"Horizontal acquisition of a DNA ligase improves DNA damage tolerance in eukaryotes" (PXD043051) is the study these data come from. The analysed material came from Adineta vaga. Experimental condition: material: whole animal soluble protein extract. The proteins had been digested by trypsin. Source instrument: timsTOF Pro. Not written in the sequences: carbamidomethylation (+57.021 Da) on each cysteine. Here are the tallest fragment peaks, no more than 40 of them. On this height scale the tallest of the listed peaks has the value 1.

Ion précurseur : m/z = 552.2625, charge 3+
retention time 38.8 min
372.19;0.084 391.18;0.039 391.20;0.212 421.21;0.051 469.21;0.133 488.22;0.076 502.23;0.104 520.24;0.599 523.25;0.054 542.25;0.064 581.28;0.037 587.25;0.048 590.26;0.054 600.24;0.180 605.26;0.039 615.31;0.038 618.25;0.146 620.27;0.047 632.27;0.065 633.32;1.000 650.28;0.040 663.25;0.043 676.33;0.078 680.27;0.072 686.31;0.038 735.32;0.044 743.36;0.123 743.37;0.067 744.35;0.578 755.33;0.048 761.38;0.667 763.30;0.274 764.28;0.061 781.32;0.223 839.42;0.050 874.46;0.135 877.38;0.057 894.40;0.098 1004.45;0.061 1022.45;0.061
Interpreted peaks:
* 391.20 = y3
* 520.24 = y4
* 633.32 = y5
* 761.38 = y6
* 874.46 = y7
* 372.19 = b3
* 618.25 = b5
* 781.32 = b6
* 894.40 = b7
* 1022.45 = b8
* 502.23 = y4-H2O
* 615.31 = y5-H2O
* 743.37 = y6-H2O
* 744.35 = y6-NH3
* 469.21 = b4-H2O
* 763.30 = b6-H2O
* 877.38 = b7-NH3
* 1004.45 = b8-H2O
* 590.26 = a5
Leading candidate: EKNDMYLQLESER
Estimated probability: 0.99
Close rivals: none found
Calculated mass: 1653.7668 Da | Precursor error: -0.7 ppm | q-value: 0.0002 | Precursor neutral mass: 1653.766 Da | Residues whose order the peaks leave open: E1-N3, D4-M5, S11-R13